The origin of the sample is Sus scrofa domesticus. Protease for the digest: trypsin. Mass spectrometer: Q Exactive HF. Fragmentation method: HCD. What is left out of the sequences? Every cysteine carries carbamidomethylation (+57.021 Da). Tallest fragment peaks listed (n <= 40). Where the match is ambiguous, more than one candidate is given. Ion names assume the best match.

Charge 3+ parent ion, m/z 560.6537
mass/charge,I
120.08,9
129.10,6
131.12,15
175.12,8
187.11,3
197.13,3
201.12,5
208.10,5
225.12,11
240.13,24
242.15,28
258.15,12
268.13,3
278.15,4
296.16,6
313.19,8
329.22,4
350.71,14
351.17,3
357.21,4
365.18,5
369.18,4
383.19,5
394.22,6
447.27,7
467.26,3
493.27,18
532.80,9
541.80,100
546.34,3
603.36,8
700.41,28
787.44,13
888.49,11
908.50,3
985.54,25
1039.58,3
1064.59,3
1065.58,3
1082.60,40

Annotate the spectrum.
175.12: y1 +R | 447.27: y4 +SGK | 546.34: y5 +V | 603.36: y6 +G | 700.41: y7 +P | 350.71: y7^2 | 787.44: y8 +S | 394.22: y8^2 | 888.49: y9 +T | 985.54: y10 +P | 493.27: y10^2 | 1082.60: y11 +P | 541.80: y11^2 | 242.15: b2 +LQ | 313.19: b3 +A | 1064.59: y11-18 | 1065.58: y11-17 | 532.80: y11-18^2 | 225.12: b2-17 | 296.16: b3-17 | 383.19: b4-17 | 187.11: SV internal | 197.13: VP internal | 240.13: ASV-18 internal | 258.15: ASV internal | 357.21: ASVV internal

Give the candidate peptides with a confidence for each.
LQASVVPPTSPGVSGKR [very high]

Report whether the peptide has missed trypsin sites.
n = 1; after K16.

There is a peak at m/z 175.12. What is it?
Ion y1 is the peak at m/z 175.12: the last residue (R), charge 1+.

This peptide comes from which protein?
Collagen alpha-3(VI) chain (COL6A3, A0A8D0XST9), residues 1215 to 1231 (other genes whose proteins hold it: 83).